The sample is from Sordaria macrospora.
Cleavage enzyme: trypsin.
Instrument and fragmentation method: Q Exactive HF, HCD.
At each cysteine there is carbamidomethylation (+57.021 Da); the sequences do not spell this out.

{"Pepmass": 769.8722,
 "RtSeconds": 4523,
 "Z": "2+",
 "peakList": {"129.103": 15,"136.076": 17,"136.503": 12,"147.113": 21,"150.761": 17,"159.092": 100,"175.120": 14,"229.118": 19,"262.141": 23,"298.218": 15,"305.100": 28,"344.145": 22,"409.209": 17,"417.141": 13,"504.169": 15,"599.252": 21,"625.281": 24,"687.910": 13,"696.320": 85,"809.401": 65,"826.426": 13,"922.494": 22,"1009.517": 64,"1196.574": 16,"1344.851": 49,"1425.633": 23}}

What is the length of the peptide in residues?
A total of 13 residues.

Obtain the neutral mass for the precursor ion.
1537.730 Da, the result of (m/z minus 1.00728) times 2.

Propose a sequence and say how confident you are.
IN[Deamidated]DWSLIASEFDK
ID confidence: high

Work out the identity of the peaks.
[(159.092, "imm W"), (696.320, "y6+"), (809.401, "y7+"), (1009.517, "y9+"), (625.281, "y5+"), (262.141, "y2+"), (1425.633, "y12+"), (922.494, "y8+"), (344.145, "b3+"), (147.113, "y1+"), (599.252, "b5-H2O+"), (229.118, "b2+"), (409.209, "y3+"), (129.103, "y1-H2O+"), (504.169, "int(N[Deamidated]DWS)"), (417.141, "int(N[Deamidated]DW)")]

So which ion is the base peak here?
The peak at m/z 159.092 is the ion imm W, which here means the immonium ion of tryptophan.